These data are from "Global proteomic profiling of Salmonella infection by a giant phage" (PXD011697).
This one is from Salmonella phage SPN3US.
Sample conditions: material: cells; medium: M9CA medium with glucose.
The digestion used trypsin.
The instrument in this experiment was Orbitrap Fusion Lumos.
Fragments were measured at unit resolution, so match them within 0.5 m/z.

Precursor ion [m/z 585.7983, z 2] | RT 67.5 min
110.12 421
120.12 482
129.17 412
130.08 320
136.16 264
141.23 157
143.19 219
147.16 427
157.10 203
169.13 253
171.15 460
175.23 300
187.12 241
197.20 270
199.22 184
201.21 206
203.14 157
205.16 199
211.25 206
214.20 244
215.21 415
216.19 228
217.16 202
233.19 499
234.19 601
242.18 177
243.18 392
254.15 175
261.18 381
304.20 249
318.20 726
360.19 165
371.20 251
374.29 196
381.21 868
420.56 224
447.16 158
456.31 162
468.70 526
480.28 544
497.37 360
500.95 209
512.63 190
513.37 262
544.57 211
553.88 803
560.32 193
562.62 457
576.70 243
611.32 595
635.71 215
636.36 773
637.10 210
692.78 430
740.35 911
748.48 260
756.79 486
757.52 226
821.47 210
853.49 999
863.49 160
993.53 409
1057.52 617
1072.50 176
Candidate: LGM(+15.99)LEMVFSK - 99%
Mods: oxidation on M3 | Formula: C52H87N11O15S2 | Share of listed intensity explained: 38% | Observed mass: 1169.582 Da
Interpreted peaks: y1 +K (147.16) | y2 +S (234.19) | y3 +F (381.21) | y4 +V (480.28) | y5 +M (611.32) | y6 +E (740.35) | y7 +L (853.49) | y8^2 +M(+15.99) (500.95) | y9 +G (1057.52) | b2 +LG (171.15) | b3 +M(+15.99) (318.20) | b5 +LE (560.32) | y1-H2O (129.17) | a2 (143.19) | prec-H2O^2 (576.70) | imm F (120.12)